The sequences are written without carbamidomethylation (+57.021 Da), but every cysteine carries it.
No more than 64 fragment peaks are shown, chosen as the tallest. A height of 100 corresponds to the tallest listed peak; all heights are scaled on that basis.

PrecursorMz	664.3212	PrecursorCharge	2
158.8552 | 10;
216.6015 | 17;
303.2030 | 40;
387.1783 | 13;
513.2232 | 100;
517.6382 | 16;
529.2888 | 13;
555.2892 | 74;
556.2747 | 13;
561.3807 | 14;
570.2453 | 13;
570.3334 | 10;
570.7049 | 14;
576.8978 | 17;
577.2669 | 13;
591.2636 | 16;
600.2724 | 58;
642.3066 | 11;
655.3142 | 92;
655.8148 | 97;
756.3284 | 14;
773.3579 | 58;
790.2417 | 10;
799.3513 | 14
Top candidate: RRTDEDHDGVK, very likely
Chemical formula: C52H86N20O21; Theoretical neutral mass: 1326.6276 Da; Precursor error: +0.2 ppm; Share of listed intensity explained: 73%; Precursor neutral mass: 1326.628 Da
Peak annotations: y(3) (303.2030) | b(6) 2+ (387.1783) | b(8) 2+ (513.2232) | b(4) (529.2888) | y(5) (555.2892) | y(10)-H2O 2+ (577.2669) | b(10) 2+ (591.2636) | prec-H2O 2+ (655.3142) | prec-NH3 2+ (655.8148) | b(6)-NH3 (756.3284) | b(6) (773.3579) | y(7) (799.3513)

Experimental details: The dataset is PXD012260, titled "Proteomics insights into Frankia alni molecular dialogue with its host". The sample was taken from Frankia alni ACN14a. Recorded for this sample: strain: ACN14a. Digestion was done with trypsin. Instrument used: Q Exactive.